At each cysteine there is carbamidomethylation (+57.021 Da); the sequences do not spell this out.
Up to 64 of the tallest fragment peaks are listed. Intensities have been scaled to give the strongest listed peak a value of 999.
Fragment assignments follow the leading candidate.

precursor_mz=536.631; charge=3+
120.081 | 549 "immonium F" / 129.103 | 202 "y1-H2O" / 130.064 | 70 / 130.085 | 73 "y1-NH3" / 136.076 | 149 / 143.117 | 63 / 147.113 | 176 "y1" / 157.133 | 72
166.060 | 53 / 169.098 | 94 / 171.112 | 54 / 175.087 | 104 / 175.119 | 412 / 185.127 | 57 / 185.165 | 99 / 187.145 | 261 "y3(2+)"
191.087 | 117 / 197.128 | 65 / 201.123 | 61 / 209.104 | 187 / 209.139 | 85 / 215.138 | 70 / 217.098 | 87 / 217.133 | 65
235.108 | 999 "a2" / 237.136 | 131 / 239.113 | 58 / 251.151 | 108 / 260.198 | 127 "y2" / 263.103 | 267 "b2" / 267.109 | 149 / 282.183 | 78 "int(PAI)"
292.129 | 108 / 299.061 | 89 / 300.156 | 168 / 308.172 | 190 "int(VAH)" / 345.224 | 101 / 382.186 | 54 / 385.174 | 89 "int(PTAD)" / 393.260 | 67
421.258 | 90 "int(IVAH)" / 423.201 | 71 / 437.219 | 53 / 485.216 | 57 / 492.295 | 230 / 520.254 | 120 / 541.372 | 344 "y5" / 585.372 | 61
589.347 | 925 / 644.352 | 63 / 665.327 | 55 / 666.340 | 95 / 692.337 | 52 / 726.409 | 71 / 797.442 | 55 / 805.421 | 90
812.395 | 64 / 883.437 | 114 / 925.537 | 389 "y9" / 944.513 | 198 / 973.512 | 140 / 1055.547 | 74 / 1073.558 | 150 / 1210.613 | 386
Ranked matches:
1) DFIVAHPTADPAILK (0.90)
Mods: none | Theoretical neutral mass: 1606.8719 Da | Backbone bonds with an ion: 6 of 14 | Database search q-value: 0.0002 | Protein: L-glutamate gamma-semialdehyde dehydrogenase (rocA1, A0ABY3YXV7) | Protein positions: 299-313 | Species: Streptomyces rimosus | Measured neutral mass: 1606.871 Da | Stretches of unproven order: D1-F2, I3-H6, P7-D10, P11-A12

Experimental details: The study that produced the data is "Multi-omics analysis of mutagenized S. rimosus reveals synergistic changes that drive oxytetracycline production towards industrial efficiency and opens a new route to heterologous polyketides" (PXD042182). organism=Streptomyces rimosus subsp. rimosus. Proteolysis was carried out with trypsin. Instrument: Q Exactive HF. The software merged each recognised isotope cluster into one peak at charge 1.